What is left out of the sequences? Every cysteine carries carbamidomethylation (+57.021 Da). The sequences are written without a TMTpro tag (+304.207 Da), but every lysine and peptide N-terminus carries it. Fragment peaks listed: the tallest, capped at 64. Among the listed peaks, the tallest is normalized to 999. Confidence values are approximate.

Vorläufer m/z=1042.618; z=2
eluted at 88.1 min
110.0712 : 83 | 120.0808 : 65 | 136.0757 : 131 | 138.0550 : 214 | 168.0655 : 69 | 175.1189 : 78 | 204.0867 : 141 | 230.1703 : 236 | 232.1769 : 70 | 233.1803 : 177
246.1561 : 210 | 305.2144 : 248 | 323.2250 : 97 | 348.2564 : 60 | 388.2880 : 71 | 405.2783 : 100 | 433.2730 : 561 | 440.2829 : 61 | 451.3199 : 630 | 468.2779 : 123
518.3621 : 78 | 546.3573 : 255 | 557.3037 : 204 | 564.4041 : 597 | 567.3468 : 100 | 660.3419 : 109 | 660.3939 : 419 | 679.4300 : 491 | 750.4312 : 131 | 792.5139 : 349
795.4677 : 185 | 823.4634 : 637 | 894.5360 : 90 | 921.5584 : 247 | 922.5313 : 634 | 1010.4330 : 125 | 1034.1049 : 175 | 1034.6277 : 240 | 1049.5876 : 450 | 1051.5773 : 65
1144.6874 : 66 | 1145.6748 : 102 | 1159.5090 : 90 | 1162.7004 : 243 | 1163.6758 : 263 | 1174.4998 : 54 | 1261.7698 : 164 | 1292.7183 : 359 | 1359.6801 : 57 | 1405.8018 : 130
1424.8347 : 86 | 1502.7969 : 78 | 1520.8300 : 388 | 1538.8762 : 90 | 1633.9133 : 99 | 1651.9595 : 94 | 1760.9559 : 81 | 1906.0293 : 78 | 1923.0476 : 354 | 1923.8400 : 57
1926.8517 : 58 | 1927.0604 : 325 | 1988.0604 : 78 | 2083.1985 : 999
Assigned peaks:
136.0757: imm(Y)
305.2144: tag ion
405.2783: a1+
433.2730: b1+
451.3199: y1+
518.3621: a2+
546.3573: b2+
564.4041: y2+
660.3939: b3+
679.4300: y3+
792.5139: y4+
795.4677: a4+
823.4634: b4+
894.5360: a5+
921.5584: y5+
922.5313: b5+
1034.1049: precursor-NH3++
1144.6874: y7-H2O+
1145.6748: b7-H2O+
1162.7004: y7+
1163.6758: b7+
1261.7698: y8+
1292.7183: b8+
1405.8018: b9+
1424.8347: y9+
1520.8300: b10+
1538.8762: y10+
1633.9133: b11+
1651.9595: y11+
Proposed peptide: QLNYVQLEIDIK - 0.99
Elemental formula: C83[13C]14H160N18[15N]4O27
Calculated monoisotopic mass: 2083.2174 Da
Share of listed intensity explained: 59%
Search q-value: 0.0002
Taxon: Rattus norvegicus
Precursor neutral mass: 2083.221 Da
Order not shown by the fragments: Q6-L7

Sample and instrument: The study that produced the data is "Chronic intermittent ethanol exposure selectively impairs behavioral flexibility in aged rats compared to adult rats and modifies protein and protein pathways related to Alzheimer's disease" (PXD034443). Sample organism: Rattus norvegicus. Protease: trypsin. The mass spectrometer used for acquisition was Q Exactive HF.